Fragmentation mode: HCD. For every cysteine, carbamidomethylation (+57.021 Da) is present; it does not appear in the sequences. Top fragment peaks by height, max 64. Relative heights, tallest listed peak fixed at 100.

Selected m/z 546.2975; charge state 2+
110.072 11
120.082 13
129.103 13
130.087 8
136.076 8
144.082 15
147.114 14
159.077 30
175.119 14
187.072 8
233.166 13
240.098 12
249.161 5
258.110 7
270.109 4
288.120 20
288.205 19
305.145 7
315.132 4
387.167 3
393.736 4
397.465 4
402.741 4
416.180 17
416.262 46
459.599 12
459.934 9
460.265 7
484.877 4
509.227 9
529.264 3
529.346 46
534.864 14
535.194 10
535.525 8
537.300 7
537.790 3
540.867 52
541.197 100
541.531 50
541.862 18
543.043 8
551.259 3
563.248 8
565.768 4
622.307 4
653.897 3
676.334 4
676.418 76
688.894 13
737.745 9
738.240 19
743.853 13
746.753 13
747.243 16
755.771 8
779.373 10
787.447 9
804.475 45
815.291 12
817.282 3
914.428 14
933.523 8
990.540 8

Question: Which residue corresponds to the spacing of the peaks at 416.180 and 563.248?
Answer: The gap equals 147.068 and corresponds to phenylalanine (F), which has a residue mass of 147.068.

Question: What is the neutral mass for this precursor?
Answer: That works out to 1090.580 Da: (m/z − 1.00728) × 2.

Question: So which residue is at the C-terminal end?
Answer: Arginine [R].

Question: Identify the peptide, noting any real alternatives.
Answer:
1. TGEQFIQLR (99%)

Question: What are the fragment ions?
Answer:
  120.082 immonium F
  159.077 b2
  175.119 y1
  270.109 b3-H2O
  288.120 b3
  288.205 y2
  315.132 int(GEQ)
  402.741 y6²⁺
  416.180 b4
  416.262 y3
  529.346 y4
  537.790 precursor-NH3²⁺
  563.248 b5
  676.334 b6
  676.418 y5
  787.447 y6-NH3
  804.475 y6
  933.523 y7
  990.540 y8

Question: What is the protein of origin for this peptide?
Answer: Pre-mRNA-processing factor 39 (PRPF39, Q86UA1), residues 261 to 269.

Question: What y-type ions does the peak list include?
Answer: y1, y2, y3, y4, y5, y6, y7 and y8.

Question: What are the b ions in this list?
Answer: b2, b3, b4, b5 and b6.

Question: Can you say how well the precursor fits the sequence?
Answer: The expected m/z is 546.2958, making the error +3.1 ppm.